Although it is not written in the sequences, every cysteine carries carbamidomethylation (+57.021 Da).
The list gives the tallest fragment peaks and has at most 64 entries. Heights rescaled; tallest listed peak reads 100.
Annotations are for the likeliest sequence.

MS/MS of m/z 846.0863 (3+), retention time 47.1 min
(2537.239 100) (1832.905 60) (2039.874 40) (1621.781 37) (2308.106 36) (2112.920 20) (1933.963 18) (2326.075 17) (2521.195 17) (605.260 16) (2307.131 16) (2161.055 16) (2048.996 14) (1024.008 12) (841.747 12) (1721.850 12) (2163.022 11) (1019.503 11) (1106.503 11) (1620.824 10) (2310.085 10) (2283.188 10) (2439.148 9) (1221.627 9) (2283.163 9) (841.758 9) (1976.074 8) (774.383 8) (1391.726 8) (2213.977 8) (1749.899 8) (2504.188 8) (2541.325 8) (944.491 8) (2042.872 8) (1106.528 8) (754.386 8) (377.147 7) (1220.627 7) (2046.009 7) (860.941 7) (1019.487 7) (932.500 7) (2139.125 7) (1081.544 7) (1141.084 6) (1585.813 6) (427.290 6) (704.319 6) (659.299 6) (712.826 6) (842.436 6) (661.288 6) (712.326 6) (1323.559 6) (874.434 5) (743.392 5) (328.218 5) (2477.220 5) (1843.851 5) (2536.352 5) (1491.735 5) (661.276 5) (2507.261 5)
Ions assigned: b5 = 605.26 | b6 = 704.32 | y8 = 774.38 | y10 = 944.49 | y20(2+) = 1024.01 | y12 = 1220.63 | y12+i = 1221.63 | y18 = 1832.91 | y21 = 2161.06 | y22 = 2308.11
Proposed peptide: VEFNDVNVDNGILYAVGGDKNGAR
How sure: 0.90
Molecular formula: C109H170N32O38 | Precursor error: +0.7 ppm | Cleavages seen: 8 of 23 | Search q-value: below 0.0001 | Order taken from the database: V1-E2, N7-I12, L13-Y14, A15-V16, G17-R24

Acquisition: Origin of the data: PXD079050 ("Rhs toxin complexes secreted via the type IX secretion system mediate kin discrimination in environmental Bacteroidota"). Origin (species): Chryseobacterium nematophagum. Sample details: material: culture supernatant (secreted proteins); genotype: wild type; time: overnight culture; extract: TCA precipitation. Digestion enzyme: trypsin. Acquired on timsTOF HT.